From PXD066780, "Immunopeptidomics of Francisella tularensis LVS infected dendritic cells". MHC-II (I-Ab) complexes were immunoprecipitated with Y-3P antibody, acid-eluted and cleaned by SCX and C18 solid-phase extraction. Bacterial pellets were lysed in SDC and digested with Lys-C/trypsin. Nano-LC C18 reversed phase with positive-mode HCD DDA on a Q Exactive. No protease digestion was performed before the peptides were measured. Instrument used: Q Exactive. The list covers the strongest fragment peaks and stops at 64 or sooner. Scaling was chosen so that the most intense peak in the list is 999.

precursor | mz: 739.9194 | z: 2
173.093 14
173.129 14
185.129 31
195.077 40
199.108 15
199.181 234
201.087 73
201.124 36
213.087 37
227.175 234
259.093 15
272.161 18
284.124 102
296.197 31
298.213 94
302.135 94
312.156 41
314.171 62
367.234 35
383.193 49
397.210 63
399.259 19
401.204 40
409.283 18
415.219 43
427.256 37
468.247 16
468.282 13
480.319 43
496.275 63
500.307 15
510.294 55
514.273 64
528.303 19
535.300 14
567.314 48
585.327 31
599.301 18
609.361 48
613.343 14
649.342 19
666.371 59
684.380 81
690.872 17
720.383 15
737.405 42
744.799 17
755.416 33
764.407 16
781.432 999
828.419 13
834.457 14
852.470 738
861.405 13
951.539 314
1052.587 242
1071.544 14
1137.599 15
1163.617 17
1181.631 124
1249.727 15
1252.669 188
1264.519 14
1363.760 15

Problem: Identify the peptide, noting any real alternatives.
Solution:
1) LLAETVAPAVRGANP [99%]

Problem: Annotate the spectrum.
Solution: 173.093 is internal-AE-CO, 173.129 is internal-TV-CO, 185.129 is internal-LA, 199.181 is a2, 201.087 is internal-AE, 201.124 is internal-TV, 213.087 is y2-NH3, 227.175 is b2, 272.161 is internal-TVA, 284.124 is y3-NH3, 298.213 is b3, 302.135 is internal-AET, 314.171 is internal-LAE, 399.259 is a4, 401.204 is internal-AETV, 415.219 is internal-LAET, 427.256 is b4, 500.307 is a5, 510.294 is b5-H2O, 514.273 is y5, 528.303 is b5, 609.361 is b6-H2O, 613.343 is y6, 684.380 is y7, 764.407 is y8-NH3, 781.432 is y8, 852.470 is y9, 951.539 is y10, 1052.587 is y11, 1163.617 is y12-H2O, 1181.631 is y12, 1249.727 is b13, 1252.669 is y13, 1363.760 is b14

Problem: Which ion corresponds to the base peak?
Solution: m/z 781.432 is y8: the last 8 residues (PAVRGANP), charge 1+.

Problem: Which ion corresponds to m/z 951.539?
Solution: m/z 951.539 is assigned as y10, that is, the last 10 residues (VAPAVRGANP), charge 1+.

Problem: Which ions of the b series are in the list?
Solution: b2, b3, b4, b5, b13 and b14.